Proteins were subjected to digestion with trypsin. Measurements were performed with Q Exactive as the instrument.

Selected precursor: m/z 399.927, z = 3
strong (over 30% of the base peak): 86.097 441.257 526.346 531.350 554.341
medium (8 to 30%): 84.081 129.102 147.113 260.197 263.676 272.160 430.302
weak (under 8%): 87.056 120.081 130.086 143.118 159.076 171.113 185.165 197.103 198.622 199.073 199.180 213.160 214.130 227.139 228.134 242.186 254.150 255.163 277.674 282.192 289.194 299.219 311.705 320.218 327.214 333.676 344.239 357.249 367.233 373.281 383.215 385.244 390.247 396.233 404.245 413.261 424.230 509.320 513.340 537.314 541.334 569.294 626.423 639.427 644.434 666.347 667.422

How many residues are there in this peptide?
A total of 11 residues.

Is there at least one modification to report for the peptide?
Modifications to report: none.

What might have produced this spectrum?
GRLNLLTGLLK
Conf.: 99%

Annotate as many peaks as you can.
86.10 → imm. L/I
554.34 → b5
526.35 → a5
441.26 → b4
531.35 → y5
272.16 → int(LTG)
260.20 → y2
147.11 → y1
430.30 → y4
129.10 → y1-H2O
84.08 → imm. K-NH3
130.09 → y1-NH3
143.12 → int(GL-CO)
197.10 → b2-NH3
413.26 → a4
385.24 → int(LLTG)
214.13 → b2
644.43 → y6
373.28 → y3
171.11 → int(GL)
159.08 → int(TG)
242.19 → y2-H2O
667.42 → b6
327.21 → b3
424.23 → b4-NH3
626.42 → y6-H2O
254.15 → int(LTG-H2O)
228.13 → int(LN)
639.43 → a6
299.22 → a3
537.31 → b5-NH3
277.67 → b5++
513.34 → y5-H2O
404.25 → b8-H2O++
87.06 → imm. N

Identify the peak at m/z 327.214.
m/z 327.214 is b3: the first 3 residues (GRL), charge 1+.

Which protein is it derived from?
2-oxoadipate dehydrogenase complex component E1 (A0A8C4IHJ2), residues 232 to 242; number of other genes with the same peptide: 2.

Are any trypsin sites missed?
Missed cleavages: 1; C-terminal to R2.

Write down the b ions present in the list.
b2, b3, b4, b5 and b6.